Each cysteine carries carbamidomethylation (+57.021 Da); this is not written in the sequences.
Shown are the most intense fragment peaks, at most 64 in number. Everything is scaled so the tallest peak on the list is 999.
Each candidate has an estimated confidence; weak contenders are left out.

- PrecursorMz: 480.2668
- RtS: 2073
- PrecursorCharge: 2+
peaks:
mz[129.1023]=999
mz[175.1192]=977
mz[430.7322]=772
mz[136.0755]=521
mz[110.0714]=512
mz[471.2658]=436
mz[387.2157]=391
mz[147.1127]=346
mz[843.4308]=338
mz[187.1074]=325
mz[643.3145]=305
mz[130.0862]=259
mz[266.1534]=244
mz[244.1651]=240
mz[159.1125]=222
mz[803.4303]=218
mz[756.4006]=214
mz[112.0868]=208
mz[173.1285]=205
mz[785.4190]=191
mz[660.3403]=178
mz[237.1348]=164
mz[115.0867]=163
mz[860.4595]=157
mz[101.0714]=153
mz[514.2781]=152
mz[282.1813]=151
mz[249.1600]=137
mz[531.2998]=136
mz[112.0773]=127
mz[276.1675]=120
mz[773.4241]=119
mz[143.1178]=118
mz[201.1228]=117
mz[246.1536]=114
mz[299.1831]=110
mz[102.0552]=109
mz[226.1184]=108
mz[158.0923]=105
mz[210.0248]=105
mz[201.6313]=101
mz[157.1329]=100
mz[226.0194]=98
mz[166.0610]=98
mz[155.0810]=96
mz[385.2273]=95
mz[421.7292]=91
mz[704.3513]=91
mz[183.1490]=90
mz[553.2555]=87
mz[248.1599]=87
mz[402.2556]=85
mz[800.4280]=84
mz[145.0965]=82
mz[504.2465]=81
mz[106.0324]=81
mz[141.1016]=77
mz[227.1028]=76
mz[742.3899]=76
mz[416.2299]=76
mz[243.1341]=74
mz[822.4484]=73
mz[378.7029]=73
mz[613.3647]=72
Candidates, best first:
1. VSLEEARR [confident]
Formula: C39H70N14O14
Explained intensity: 51%
Bond coverage: 6 of 7
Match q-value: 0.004
From protein: Nebulin (Neb, A0A571BF58)
Location: 3727-3734
Labelled peaks:
Imm-E 102.0552
Imm-R-NH3 112.0868
y1-NH3 158.0923
a2 159.1125
SL-CO internal 173.1285
y1 175.1192
b2 187.1074
SL internal 201.1228
LE internal 243.1341
y4++ 266.1534
b3-H2O 282.1813
y6-NH3++ 378.7029
y3-NH3 385.2273
y6++ 387.2157
y3 402.2556
y7-H2O++ 421.7292
y7++ 430.7322
p-H2O++ 471.2658
y4-NH3 514.2781
y4 531.2998
y5-NH3 643.3145
y5 660.3403
y6-NH3 756.4006
y6 773.4241
b7 785.4190
y7-NH3 843.4308
y7 860.4595

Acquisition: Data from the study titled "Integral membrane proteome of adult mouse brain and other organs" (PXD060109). Taxon: Mus musculus. Recorded for this sample: genotype: wild type; material: skeletal muscle; extract: integral membrane fraction (carbonate-extracted); time: adult. Enzymatic digestion was performed using trypsin.